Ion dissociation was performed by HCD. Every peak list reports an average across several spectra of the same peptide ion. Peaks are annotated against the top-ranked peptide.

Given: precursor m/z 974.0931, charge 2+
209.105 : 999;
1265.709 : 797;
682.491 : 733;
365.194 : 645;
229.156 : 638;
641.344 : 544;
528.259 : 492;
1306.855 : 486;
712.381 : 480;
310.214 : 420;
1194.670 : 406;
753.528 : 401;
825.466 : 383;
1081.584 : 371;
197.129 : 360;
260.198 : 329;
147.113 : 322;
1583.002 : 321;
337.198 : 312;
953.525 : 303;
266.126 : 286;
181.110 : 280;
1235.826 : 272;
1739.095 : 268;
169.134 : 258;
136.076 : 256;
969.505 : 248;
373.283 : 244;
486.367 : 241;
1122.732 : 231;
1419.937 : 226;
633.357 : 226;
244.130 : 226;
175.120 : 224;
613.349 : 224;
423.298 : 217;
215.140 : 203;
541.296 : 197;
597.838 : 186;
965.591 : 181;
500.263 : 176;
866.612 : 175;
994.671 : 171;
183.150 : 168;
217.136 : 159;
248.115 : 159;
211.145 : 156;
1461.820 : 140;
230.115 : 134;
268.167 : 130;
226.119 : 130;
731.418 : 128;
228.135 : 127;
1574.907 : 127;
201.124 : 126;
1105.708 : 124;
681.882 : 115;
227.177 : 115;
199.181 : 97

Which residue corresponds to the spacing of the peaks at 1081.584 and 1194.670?
Here the gap is 113.086, a match for leucine or isoleucine (L/I) with its residue mass of 113.084.

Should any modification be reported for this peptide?
Nope.

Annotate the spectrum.
y1 +K = 147.113 | y2 +L = 260.198 | y3 +L = 373.283 | y4 +L = 486.367 | y6 +PV = 682.491 | y7 +A = 753.528 | y8 +I = 866.612 | y9 +Q = 994.671 | y10 +Q = 1122.732 | y12 +AL = 1306.855 | y13 +I = 1419.937 | y14 +Y = 1583.002 | y16 +GV = 1739.095 | b2 +HA = 209.105 | b3 +G = 266.126 | b4 +V = 365.194 | b5 +Y = 528.259 | b6 +I = 641.344 | b7 +A = 712.381 | b8 +L = 825.466 | b9 +Q = 953.525 | b10 +Q = 1081.584 | b10++ = 541.296 | b11 +I = 1194.670 | b11++ = 597.838 | b12 +A = 1265.709 | b12++ = 633.357 | b13++ +P = 681.882 | b14 +V = 1461.820 | b14++ = 731.418 | b15 +L = 1574.907 | y10-NH3 = 1105.708 | b3-H2O = 248.115 | a2 = 181.110 | a4 = 337.198 | a5 = 500.263 | a6 = 613.349 | precursor-NH3++ = 965.591 | internal PV-CO = 169.134 | internal PV = 197.129 | internal LL-CO = 199.181 | internal LL = 227.177 | internal AGV = 228.135 | internal APV = 268.167 | internal PVL = 310.214 | internal PVLL = 423.298 | Imm-Y = 136.076

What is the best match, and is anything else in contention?
1) HAGVYIALQQIAPVLLLK	confident, 99%

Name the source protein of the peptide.
Fe(3+) dicitrate-binding periplasmic protein FecB (fecB, P15028), residues 110 to 127.

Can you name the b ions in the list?
b2, b3, b4, b5, b6, b7, b8, b9, b10, b11, b12, b13, b14 and b15.

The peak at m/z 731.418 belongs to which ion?
m/z 731.418 is assigned as b14++, that is, the first 14 residues (HAGVYIALQQIAPV), charge 2+.